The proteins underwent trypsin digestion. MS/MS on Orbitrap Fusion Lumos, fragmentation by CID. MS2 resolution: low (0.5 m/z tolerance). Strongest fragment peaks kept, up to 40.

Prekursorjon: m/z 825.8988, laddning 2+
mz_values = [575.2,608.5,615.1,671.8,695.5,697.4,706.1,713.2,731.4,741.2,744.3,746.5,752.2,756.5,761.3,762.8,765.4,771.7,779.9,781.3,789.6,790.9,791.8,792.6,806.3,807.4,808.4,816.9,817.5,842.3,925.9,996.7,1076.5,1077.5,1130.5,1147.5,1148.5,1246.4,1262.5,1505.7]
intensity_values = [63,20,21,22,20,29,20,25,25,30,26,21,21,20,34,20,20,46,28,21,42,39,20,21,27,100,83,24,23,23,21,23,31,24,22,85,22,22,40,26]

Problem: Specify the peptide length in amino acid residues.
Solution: 14 amino acid residues.

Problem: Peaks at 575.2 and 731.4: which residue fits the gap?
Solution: Delta = 156.2; match: arginine (R) (residue mass 156.1).

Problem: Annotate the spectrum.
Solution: 575.2 [y_5], 731.4 [y_6], 741.2 [y_12^2+], 816.9 [p-18^2+], 1076.5 [b_9], 1077.5 [b_9 isotope], 1130.5 [y_9-17], 1147.5 [y_9], 1148.5 [y_9 isotope], 1262.5 [b_11]

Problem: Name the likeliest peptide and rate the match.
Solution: GLAYVC(triox)HQRGEELK [0.90]

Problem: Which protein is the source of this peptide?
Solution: Glutamine--tRNA ligase (QARS1, P47897), residues 353 to 366.

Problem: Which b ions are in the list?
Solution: b9 and b11.

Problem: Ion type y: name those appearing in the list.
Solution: y5, y6, y9 and y12.

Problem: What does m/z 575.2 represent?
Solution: The annotation at m/z 575.2 is y_5, which stands for the last 5 residues (GEELK), charge 1+.